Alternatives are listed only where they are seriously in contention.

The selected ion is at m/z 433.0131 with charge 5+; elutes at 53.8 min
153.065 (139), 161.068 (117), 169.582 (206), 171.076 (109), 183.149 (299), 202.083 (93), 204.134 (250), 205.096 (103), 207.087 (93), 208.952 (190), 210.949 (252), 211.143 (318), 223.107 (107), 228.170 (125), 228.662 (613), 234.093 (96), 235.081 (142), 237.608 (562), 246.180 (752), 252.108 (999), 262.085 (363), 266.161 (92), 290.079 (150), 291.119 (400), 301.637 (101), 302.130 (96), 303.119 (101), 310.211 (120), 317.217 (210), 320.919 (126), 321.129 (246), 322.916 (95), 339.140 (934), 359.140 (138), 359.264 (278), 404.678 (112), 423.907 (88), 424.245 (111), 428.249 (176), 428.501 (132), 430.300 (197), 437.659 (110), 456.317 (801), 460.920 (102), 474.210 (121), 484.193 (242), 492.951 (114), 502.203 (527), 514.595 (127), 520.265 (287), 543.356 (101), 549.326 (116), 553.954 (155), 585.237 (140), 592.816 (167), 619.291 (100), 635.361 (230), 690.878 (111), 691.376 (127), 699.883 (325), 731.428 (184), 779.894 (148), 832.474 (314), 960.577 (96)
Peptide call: HNSYTC(cam)EATHKTSTSPIVK [almost certain, 99%]
PTMs: carbamidomethylation on C6; Calculated monoisotopic mass: 2160.0270 Da; Precursor error: +1.0 ppm; Bonds covered: 12 of 18; Order not shown by the fragments: H1-N2, A8-H10, S13-S15, V18-K19
Peaks accounted for:
- b3-H2O^2+, 161.068
- internal-PI-CO, 183.149
- internal-NS, 202.083
- internal-PI, 211.143
- y2-H2O, 228.170
- y4^2+, 228.662
- b2-NH3, 235.081
- y2, 246.180
- b2, 252.108
- internal-TC(cam), 262.085
- internal-HK, 266.161
- internal-C(cam)E, 290.079
- b5^2+, 302.130
- internal-PIV, 310.211
- b3-H2O, 321.129
- b3, 339.140
- y3, 359.264
- y12^3+, 423.907
- y12^3+ M+1, 424.245
- b7-H2O^2+, 437.659
- y4, 456.317
- a4, 474.210
- b4-H2O, 484.193
- b4, 502.203
- y14^3+, 520.265
- y15^3+, 553.954
- b5-H2O, 585.237
- y12^2+, 635.361
- y13-H2O^2+, 690.878
- y13-H2O^2+ M+1, 691.376
- y13^2+, 699.883
- y7, 731.428
- y14^2+, 779.894
- y8, 832.474
- y9, 960.577

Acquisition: Species in the dataset: Homo sapiens and Mus musculus. The peptides come from proteins digested with trypsin. The instrument was Q Exactive.